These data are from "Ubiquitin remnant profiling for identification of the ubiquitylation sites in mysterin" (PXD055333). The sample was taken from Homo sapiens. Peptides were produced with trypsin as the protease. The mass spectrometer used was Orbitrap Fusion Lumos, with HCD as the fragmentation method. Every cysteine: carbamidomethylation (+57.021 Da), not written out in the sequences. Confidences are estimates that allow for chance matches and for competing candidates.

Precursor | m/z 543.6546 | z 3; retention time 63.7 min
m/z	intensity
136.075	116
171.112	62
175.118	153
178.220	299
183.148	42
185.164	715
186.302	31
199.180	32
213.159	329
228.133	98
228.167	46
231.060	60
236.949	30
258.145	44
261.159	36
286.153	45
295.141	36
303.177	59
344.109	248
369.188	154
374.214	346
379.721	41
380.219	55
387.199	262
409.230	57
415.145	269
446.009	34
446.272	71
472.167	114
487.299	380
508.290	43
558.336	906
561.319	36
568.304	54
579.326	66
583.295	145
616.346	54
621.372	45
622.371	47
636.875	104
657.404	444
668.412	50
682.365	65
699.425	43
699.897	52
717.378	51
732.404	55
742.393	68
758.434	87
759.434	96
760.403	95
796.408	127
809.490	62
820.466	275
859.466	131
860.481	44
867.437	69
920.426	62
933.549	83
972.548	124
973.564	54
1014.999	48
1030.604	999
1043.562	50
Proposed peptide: IVGSK[GG]PLYVALAQR
Certainty: 0.99
Modified residues: a diglycine remnant of ubiquitin on K5
Calculated monoisotopic mass: 1627.9410 Da
Share of listed intensity explained: 65%
Cleavages seen: 12 of 13
Species: Homo sapiens
Measured neutral mass: 1627.942 Da
Fragment annotation: 1030.604 y9, 558.336 y5, 185.164 a2, 657.404 y6, 487.299 y4, 374.214 y3, 213.159 b2, 820.466 y7, 387.199 int GSK[GG], 369.188 int GSK[GG]-H2O, 175.118 y1, 972.548 b8, 136.075 imm Y, 636.875 y10++, 758.434 y13++, 933.549 y8, 809.490 b7, 171.112 int VA, 303.177 y2, 616.346 int K[GG]PLY, 699.897 y12-H2O++, 286.153 y2-NH3